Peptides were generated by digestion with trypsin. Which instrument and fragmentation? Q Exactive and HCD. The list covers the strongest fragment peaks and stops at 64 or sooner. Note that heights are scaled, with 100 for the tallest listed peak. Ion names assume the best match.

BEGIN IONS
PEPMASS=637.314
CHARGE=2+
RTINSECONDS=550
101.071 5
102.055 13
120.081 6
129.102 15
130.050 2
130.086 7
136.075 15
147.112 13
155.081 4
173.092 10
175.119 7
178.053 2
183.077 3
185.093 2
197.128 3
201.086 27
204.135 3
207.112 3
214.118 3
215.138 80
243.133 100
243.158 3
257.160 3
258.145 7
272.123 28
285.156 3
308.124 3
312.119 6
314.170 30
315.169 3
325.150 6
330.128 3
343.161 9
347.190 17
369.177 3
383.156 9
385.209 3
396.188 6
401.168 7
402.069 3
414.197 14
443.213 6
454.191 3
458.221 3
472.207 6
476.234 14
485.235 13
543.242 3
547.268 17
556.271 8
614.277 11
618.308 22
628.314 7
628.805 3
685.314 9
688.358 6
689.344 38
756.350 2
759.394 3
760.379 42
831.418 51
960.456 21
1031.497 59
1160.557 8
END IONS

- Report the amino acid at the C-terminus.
  Lysine (K).

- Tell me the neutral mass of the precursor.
  (m/z − 1.00728) × 2 = 1272.613 Da.

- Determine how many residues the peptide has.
  It contains 13 residues.

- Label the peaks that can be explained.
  {"147.112": "y1", "347.190": "y3", "476.234": "y4", "547.268": "y5", "618.308": "y6", "689.344": "y7", "760.379": "y8", "831.418": "y9", "960.456": "y10", "1031.497": "y11", "243.133": "b2", "314.170": "b3", "443.213": "b4", "129.102": "y1-H2O", "130.086": "y1-NH3", "258.145": "y2-H2O", "458.221": "y4-H2O", "215.138": "a2", "628.314": "parent-H2O²⁺", "628.805": "parent-NH3²⁺", "173.092": "int. EA-CO", "183.077": "int. EA-H2O", "201.086": "int. EA", "214.118": "int. AAA", "272.123": "int. AEA", "285.156": "int. AAAA", "312.119": "int. EAE-H2O", "330.128": "int. EAE", "343.161": "int. AEAA", "401.168": "int. EAEA", "102.055": "Imm-E"}

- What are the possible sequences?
    LEAEAAAAAQ[Deamidated]AEK (confidence 99%)

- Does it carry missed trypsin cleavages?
  No.